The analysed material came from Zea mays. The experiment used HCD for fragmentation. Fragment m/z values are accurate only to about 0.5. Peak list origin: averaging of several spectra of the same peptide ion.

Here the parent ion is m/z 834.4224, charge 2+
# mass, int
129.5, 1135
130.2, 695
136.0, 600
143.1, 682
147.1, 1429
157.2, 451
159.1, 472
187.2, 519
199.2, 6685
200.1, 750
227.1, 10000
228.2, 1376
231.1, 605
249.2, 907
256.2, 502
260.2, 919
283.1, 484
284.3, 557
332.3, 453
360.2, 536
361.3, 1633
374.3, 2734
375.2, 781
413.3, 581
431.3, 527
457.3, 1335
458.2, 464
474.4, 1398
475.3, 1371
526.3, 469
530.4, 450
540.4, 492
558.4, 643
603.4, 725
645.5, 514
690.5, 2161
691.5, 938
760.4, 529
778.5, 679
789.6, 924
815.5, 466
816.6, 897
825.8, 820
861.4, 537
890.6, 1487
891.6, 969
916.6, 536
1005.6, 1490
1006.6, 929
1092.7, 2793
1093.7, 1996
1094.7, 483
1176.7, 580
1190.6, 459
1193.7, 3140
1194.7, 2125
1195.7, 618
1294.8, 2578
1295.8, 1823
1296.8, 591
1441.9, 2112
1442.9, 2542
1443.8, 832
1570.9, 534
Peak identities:
ion	m/z
y1-NH3	130.2
y1	147.1
a2	199.2
b2	227.1
y2	260.2
y3	361.3
b3	374.3
b3 13C	375.2
b4-H2O	457.3
y4	474.4
b4	475.3
b5-H2O	558.4
y5	603.4
b6-H2O	645.5
y6	690.5
y6 13C	691.5
b7-H2O	760.4
b7	778.5
y7	789.6
parent-H2O^2	825.8
b8-H2O	861.4
y8	890.6
y8 13C	891.6
y9	1005.6
y9 13C	1006.6
y10	1092.7
y10 13C	1093.7
y11	1193.7
y11 13C	1194.7
y12	1294.8
y12 13C	1295.8
y13	1441.9
y14	1570.9
Call: PEFTTSDTVSELTIK
Estimated confidence: very strong, 99%
Runners-up: -
Mods: none | Molecular formula: C73H118N16O28 | Calculated monoisotopic mass: 1666.8301 Da | Matched intensity: 74% | Order not shown by the fragments: none